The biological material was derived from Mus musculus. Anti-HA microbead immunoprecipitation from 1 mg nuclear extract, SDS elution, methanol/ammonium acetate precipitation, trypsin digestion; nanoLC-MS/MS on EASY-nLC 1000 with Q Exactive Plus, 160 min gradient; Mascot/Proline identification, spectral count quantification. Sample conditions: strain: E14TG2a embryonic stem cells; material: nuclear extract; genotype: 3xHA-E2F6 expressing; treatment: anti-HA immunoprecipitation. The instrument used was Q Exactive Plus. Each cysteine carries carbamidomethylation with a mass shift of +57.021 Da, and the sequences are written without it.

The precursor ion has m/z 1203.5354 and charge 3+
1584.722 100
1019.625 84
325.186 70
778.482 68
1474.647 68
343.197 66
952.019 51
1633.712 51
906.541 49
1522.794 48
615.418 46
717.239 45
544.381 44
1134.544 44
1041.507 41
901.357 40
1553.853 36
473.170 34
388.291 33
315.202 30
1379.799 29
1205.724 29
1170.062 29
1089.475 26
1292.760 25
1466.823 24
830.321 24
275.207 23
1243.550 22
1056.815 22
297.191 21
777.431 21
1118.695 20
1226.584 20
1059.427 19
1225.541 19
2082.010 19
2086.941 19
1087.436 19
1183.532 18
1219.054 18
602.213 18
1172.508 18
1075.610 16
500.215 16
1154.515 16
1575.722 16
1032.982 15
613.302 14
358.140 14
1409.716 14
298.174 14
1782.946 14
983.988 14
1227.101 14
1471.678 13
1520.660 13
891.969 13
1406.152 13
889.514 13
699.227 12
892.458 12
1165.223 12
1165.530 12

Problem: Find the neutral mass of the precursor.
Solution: Applying (m/z − 1.00728) × 3 yields 3607.584 Da.

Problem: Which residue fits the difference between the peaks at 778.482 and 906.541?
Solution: The residue mass of glutamine (Q) is 128.059, which matches the gap of 128.059.

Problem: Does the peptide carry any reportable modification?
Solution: Modified: yes (phosphorylation on S15).

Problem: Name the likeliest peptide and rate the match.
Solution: LGATPEMDEDLAWDS(+79.97)DNDSSSSSVLQYAGVLKK (confident, 99%)

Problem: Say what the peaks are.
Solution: y29-H3PO4^2 at 1584.722; y9 at 1019.625; b4-H2O at 325.186; y7 at 778.482; b4 at 343.197; y29^2 at 1633.712; y8 at 906.541; y6 at 615.418; internal-PEMDED at 717.239; y5 at 544.381; y21-H3PO4^2 at 1134.544; y20-H3PO4^2 at 1041.507; y15 at 1553.853; internal-PEMD at 473.170; y3 at 388.291; a4 at 315.202; y13 at 1379.799; y11 at 1205.724; y22-H3PO4^2 at 1170.062; y12 at 1292.760; y14 at 1466.823; y2 at 275.207; b12 at 1243.550; y15^2 at 777.431; y10 at 1118.695; b10 at 1059.427; b12-H2O at 1225.541; y20-H3PO4 at 2082.010; y21^2 at 1183.532; y22^2 at 1219.054; internal-PEMDE at 602.213; b11 at 1172.508; b11-H2O at 1154.515; y19^2 at 1032.982; internal-PEM at 358.140; y19-H3PO4^2 at 983.988; y27-H3PO4^2 at 1471.678; y27^2 at 1520.660; y17^2 at 891.969; y26-H3PO4^2 at 1406.152; y8-NH3 at 889.514; y17^2 M+1 at 892.458

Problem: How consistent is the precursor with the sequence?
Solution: Calculation gives m/z 1203.5377, hence an error of -1.9 ppm.